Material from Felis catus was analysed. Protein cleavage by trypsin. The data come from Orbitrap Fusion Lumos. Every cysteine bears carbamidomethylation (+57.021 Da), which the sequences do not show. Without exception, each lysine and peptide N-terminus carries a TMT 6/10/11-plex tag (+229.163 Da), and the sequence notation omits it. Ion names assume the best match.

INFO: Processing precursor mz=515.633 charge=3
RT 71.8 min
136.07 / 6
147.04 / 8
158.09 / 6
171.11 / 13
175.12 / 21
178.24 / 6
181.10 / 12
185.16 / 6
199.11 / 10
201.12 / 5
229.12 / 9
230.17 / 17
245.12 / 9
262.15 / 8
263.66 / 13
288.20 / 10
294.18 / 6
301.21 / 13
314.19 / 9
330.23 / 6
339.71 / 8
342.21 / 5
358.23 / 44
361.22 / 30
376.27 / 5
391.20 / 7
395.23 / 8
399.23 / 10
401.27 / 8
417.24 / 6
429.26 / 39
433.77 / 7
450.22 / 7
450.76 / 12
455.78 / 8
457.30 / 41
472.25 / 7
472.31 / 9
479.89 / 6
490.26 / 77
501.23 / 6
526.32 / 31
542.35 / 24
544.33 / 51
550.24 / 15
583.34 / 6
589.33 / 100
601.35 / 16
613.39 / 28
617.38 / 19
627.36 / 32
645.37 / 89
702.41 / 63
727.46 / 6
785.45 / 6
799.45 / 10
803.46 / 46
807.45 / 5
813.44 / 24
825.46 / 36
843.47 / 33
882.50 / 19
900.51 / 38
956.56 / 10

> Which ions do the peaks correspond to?
158.09 [y1-NH3], 171.11 [internal TP-CO], 175.12 [y1], 181.10 [internal TP-H2O], 199.11 [internal TP], 201.12 [internal VE-CO], 229.12 [internal VE], 230.17 [whole tag], 245.12 [y2-NH3], 262.15 [y2], 330.23 [a1], 358.23 [b1], 361.22 [y3], 450.76 [y8²⁺], 457.30 [b2], 472.25 [y4-H2O], 490.26 [y4], 526.32 [b3-H2O], 544.33 [b3], 589.33 [y5], 617.38 [a4], 627.36 [b4-H2O], 645.37 [b4], 702.41 [y6], 785.45 [y7-H2O], 803.46 [y7], 825.46 [b6-H2O], 843.47 [b6], 882.50 [y8-H2O], 900.51 [y8], 956.56 [b7]

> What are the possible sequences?
  QVSTPTLVEVSR	secure

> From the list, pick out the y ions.
y1, y2, y3, y4, y5, y6, y7 and y8.